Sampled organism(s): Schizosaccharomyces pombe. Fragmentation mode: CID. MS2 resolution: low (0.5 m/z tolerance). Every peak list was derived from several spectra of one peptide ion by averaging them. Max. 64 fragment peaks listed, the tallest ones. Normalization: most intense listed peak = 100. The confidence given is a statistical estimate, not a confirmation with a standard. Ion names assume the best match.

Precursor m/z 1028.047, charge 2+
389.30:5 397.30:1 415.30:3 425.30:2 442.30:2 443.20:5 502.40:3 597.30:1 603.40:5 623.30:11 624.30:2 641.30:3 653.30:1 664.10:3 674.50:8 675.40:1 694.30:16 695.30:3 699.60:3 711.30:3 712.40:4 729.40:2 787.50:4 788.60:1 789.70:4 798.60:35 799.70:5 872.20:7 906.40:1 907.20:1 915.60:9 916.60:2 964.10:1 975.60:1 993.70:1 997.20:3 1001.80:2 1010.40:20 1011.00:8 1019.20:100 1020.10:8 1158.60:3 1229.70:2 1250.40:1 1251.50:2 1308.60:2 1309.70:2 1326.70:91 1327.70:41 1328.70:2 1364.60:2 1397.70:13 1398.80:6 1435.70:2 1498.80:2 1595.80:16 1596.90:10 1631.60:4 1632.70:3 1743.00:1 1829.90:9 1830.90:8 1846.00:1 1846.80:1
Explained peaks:
  389.30 y3
  442.30 b4-18
  443.20 b4-17
  502.40 y4
  603.40 y5
  641.30 b6-17
  664.10 y12^2
  674.50 y6
  675.40 y6 iso1
  699.60 y13^2
  711.30 b7-18
  712.40 b7-17
  729.40 b7
  787.50 y7
  788.60 y7 iso1
  798.60 y15^2
  872.20 y16^2
  915.60 y17^2
  1019.20 precursor-18^2
  1158.60 y10
  1309.70 y12-17
  1326.70 y12
  1327.70 y12 iso1
  1397.70 y13
  1398.80 y13 iso1
  1595.80 y15
  1596.90 y15 iso1
  1829.90 y17
  1830.90 y17 iso1
Rank 1: QPSFPTAPAQNEIATLTIR
Match probability: 99%
Mods: none | Formula: C91H147N25O29 | Calculated mass: 2054.0797 Da | Cleavages seen: 11 of 18